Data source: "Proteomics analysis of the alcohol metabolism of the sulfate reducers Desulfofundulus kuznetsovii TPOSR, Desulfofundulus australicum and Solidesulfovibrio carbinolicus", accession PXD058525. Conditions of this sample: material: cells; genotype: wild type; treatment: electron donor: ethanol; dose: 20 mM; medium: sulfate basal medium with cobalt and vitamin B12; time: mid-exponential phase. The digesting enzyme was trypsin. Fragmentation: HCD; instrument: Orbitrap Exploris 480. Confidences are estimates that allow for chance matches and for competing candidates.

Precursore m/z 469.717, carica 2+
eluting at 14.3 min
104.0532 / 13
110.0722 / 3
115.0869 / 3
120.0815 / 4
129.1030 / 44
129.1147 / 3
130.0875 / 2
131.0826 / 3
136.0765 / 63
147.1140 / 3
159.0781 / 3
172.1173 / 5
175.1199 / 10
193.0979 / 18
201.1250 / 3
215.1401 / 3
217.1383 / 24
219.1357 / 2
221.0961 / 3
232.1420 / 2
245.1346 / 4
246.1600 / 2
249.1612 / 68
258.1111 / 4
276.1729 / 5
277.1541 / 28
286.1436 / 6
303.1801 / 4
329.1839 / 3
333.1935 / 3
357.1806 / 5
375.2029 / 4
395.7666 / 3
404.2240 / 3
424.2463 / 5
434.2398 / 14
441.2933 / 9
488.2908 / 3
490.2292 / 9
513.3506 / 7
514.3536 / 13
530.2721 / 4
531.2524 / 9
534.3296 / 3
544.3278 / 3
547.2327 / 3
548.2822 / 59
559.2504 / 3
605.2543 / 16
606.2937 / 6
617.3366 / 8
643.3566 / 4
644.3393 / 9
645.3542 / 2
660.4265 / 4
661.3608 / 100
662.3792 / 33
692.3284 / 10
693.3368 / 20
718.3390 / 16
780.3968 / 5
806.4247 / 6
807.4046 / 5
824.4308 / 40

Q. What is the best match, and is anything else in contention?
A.
  GYLDDEAR [99%]

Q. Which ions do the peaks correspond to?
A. {"imm. R": 129.1147, "imm. Y": 136.0765, "y_1": 175.1199, "a_2": 193.0979, "b_2": 221.0961, "y_2": 246.1600, "y_3": 375.2029, "y_4": 490.2292, "y_5": 605.2543, "y_6": 718.3390}
Likely interfering peptide: IYINTTGR, 2+, precursor 469.26. Ions: y_2 232.1420, b_2 277.1541, y_3 333.1935, y_4 434.2398, y_5 548.2822, y_7 824.4308